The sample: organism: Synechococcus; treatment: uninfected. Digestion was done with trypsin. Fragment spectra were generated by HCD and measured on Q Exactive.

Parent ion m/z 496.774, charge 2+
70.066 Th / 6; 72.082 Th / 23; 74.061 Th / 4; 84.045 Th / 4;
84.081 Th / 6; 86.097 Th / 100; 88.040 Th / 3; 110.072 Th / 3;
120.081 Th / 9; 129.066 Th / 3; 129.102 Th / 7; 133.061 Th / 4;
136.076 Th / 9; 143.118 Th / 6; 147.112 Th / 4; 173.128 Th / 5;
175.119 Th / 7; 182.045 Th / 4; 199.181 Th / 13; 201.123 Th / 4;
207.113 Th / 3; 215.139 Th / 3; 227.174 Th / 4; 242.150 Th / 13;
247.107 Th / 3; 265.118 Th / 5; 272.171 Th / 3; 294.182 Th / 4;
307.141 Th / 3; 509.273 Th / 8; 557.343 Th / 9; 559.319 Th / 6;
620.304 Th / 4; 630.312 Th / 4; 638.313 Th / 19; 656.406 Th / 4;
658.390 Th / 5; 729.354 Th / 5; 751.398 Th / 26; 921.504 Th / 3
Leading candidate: AGILETNFK
Conf.: confident, 99%
Modifications: none
Formula: C45H73N11O14
Intensity explained: 65%
Bond coverage: 7 of 8
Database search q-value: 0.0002
Order taken from the database: T6-N7
Annotated peaks:
mz,ion
86.097,imm L/I
751.398,y6
638.313,y5
199.181,internal-IL-CO
242.150,b3
120.081,imm F
509.273,y4
129.102,y1-H2O
84.081,imm K-NH3
147.112,y1
620.304,y5-H2O
227.174,internal-IL
74.061,imm T
294.182,y2
84.045,imm E-H2O
921.504,y8
129.066,b2